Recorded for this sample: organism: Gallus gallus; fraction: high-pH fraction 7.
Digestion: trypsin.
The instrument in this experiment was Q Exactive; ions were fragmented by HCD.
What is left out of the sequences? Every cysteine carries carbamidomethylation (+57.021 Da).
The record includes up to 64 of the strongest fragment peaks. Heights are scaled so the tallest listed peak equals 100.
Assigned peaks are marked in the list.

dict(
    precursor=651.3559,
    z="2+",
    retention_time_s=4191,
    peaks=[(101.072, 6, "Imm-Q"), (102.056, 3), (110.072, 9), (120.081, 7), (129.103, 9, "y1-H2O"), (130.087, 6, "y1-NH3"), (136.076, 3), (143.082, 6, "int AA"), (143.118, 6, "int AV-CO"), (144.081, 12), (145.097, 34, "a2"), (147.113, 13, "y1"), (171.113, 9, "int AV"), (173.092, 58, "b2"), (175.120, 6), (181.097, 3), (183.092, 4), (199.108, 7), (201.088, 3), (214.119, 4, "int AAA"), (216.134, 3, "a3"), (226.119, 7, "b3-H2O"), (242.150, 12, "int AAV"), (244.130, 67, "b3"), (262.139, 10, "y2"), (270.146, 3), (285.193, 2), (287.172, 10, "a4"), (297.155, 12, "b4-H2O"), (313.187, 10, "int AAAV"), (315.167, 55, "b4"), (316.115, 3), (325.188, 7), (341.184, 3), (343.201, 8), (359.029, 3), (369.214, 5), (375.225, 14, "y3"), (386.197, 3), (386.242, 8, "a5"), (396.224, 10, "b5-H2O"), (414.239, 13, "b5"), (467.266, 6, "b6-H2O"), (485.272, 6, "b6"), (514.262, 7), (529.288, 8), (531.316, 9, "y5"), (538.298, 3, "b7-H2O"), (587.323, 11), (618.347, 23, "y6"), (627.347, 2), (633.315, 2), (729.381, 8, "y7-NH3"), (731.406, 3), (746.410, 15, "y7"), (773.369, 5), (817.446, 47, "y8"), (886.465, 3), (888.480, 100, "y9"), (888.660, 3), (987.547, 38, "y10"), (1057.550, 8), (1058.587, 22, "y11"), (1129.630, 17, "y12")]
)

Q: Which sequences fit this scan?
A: TAAAVAAQSGVLDK, confident, 99%

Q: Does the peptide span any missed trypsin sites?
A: No missed sites.

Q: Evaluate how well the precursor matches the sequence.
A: We calculate m/z 651.3566, so the error is -1.1 ppm.

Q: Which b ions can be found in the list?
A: b2, b3, b4, b5 and b6.

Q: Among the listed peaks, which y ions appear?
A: y1, y2, y3, y5, y6, y7, y8, y9, y10, y11 and y12.